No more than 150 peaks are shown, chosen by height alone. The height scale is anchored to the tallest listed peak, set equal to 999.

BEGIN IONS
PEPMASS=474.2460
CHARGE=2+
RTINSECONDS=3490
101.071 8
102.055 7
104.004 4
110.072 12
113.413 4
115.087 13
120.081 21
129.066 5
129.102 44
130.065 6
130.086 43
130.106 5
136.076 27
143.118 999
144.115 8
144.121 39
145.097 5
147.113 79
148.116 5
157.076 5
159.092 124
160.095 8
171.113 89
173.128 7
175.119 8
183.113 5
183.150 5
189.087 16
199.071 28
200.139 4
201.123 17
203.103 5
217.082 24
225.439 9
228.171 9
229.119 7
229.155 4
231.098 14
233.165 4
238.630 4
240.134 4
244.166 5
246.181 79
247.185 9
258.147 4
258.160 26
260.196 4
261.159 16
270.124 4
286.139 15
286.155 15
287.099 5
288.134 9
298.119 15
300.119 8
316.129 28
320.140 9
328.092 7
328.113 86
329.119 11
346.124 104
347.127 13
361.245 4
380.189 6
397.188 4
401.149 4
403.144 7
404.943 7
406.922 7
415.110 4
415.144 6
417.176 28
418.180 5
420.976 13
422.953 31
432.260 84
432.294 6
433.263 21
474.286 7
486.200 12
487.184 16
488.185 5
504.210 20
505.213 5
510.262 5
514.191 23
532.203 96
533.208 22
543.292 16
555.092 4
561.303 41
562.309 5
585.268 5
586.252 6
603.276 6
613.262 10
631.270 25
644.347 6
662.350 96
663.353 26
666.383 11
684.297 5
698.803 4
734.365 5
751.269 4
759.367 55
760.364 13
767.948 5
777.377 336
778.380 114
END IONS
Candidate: GIDTEWVK
Assignment confidence: 99%
Modified residues: none
Chemical formula: C43H66N10O14
Calculated mass: 946.4760 Da
Mass error: +1.5 ppm
Explained intensity: 85%
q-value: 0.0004
Precursor neutral mass: 946.477 Da
Peak identities: [(102.055, "immonium E"), (129.102, "y1-H2O+"), (130.086, "y1-NH3+"), (130.106, "y1-H2O+ M+1"), (143.118, "a2+"), (144.121, "a2+ M+1"), (147.113, "y1+"), (148.116, "y1+ M+1"), (159.092, "immonium W"), (160.095, "immonium W M+1"), (171.113, "b2+"), (189.087, "int(DT-CO)"), (199.071, "int(DT-H2O)"), (201.123, "int(ID-CO)"), (203.103, "int(TE-CO)"), (217.082, "int(DT)"), (228.171, "y2-H2O+"), (229.119, "int(ID)"), (229.155, "y2-NH3+"), (231.098, "int(TE)"), (246.181, "y2+"), (247.185, "y2+ M+1"), (258.147, "a3+"), (258.160, "int(WV-CO)"), (286.139, "b3+"), (286.155, "int(WV)"), (288.134, "int(EW-CO)"), (298.119, "int(EW-H2O)"), (316.129, "int(EW)"), (328.113, "int(DTE-H2O)"), (329.119, "int(DTE-H2O) M+1"), (346.124, "int(DTE)"), (347.127, "int(DTE) M+1"), (380.189, "y6-H2O++"), (417.176, "int(TEW)"), (418.180, "int(TEW) M+1"), (432.260, "y3+"), (433.263, "y3+ M+1"), (532.203, "int(DTEW)"), (533.208, "int(DTEW) M+1"), (543.292, "y4-H2O+"), (561.303, "y4+"), (562.309, "y4+ M+1"), (662.350, "y5+"), (663.353, "y5+ M+1"), (684.297, "b6-H2O+"), (759.367, "y6-H2O+"), (760.364, "y6-H2O+ M+1"), (777.377, "y6+"), (778.380, "y6+ M+1")]

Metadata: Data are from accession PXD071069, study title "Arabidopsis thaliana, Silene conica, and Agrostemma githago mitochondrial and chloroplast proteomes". The sample: organism: Arabidopsis thaliana; strain: Col-0; material: purified chloroplasts from rosette leaves; time: about 9 weeks after sowing; medium: potting mix, short day (10 h light); extract: PreOmics iST lysis, S-trap tryptic digest. The protease here was trypsin. The mass spectrometer used was Q Exactive HF, with HCD as the fragmentation method.